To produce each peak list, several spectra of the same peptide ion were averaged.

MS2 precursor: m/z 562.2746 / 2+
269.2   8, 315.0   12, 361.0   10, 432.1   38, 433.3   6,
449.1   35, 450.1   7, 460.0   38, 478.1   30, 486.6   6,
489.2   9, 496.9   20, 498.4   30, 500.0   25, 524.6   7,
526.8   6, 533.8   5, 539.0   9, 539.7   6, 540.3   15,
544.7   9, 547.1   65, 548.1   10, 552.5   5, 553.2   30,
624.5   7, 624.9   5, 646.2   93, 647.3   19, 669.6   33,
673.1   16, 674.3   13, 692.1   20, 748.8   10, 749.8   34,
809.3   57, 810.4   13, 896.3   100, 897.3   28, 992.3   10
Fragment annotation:
m/z 269.2: y2 +HI
m/z 432.1: y3 +Y
m/z 547.1: y4 +D
m/z 646.2: y5 +V
m/z 809.3: y6 +Y
m/z 896.3: y7 +S
m/z 449.1: y7^2
m/z 498.4: y8^2 +V
m/z 526.8: y9^2 +G
m/z 315.0: b4
m/z 478.1: b5 +Y
m/z 692.1: b7 +VD
m/z 992.3: b9 +YH
m/z 496.9: b9^2
m/z 489.2: y8-18^2
m/z 553.2: precursor-18^2
m/z 433.3: y3 iso1
m/z 548.1: y4 iso1
m/z 647.3: y5 iso1
m/z 810.4: y6 iso1
m/z 897.3: y7 iso1
Candidate sequences:
1) AGVSYVDYHI: 0.99
Modified residues: none | Explained intensity: 71% | Bonds covered: 9 of 9 | Taxon: Escherichia coli | Stretches of unproven order: none

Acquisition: Sample origin: Escherichia coli. Precursors were fragmented using CID. The fragment scans are low resolution (about ±0.5 m/z).